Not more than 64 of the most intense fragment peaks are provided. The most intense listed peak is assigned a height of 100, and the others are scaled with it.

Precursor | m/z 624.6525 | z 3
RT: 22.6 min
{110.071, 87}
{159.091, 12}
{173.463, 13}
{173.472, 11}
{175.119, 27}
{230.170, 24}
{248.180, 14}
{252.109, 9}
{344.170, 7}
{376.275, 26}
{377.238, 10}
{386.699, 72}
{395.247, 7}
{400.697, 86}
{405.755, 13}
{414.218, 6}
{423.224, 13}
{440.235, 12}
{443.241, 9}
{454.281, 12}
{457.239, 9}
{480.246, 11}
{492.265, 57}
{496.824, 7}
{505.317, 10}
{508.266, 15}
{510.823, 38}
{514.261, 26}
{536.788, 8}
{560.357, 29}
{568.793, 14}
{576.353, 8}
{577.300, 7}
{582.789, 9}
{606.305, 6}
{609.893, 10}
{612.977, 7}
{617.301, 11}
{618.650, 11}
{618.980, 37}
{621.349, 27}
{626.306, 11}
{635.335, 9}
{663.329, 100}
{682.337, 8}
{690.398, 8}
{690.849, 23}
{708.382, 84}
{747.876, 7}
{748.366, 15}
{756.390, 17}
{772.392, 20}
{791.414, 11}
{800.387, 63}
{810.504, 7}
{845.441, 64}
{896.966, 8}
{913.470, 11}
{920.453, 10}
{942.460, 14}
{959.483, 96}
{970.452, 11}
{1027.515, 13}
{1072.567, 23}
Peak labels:
663.329 → b5
959.483 → y7
110.071 → imm. H
400.697 → b6^2+
708.382 → y5
845.441 → y6
800.387 → b6
492.265 → b2
618.980 → prec-NH3^3+
175.119 → y1
621.349 → y4
514.261 → b8^2+
230.170 → cleaved tag
690.849 → y12^2+
1072.567 → y8
772.392 → a6
748.366 → y13^2+
508.266 → y3
942.460 → y7-NH3
1027.515 → b8
423.224 → y6^2+
159.091 → imm. W
913.470 → b7
618.650 → prec-H2O^3+
626.306 → b10^2+
617.301 → b10-H2O^2+
480.246 → y7^2+
377.238 → b1
457.239 → b7^2+
635.335 → a5
582.789 → b9^2+
252.109 → int NH
682.337 → y12-NH3^2+
536.788 → y8^2+
344.170 → y2-NH3
747.876 → b12-NH3^2+
606.305 → b4
414.218 → y6-H2O^2+
Proposed peptide: [TMT6plex]-FN[Deamidated]GGGHINHSLFWR
How sure: near certain, 99%
Mods: a TMT 6/10/11-plex tag on the N-terminus and deamidation on N2
Chemical formula: C84[13C]4H123N24[15N]O21
Calculated mass: 1870.9430 Da
Protein: Superoxide dismutase (CTHT_0068710, G0SH51)
Residues whose order the peaks leave open: F12-W13

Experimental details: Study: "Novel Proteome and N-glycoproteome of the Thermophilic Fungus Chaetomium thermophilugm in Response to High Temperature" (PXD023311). The origin of the sample is Thermochaetoides thermophila. Sample conditions: strain: CGMCC 3.17990; material: mycelium; medium: CCM medium; time: 3 days growth; temperature: 30, 50 and 55 °C mixed in one TMT set; fraction: 3. Proteins were proteolysed with trypsin. Instrument: Q Exactive Plus, HCD.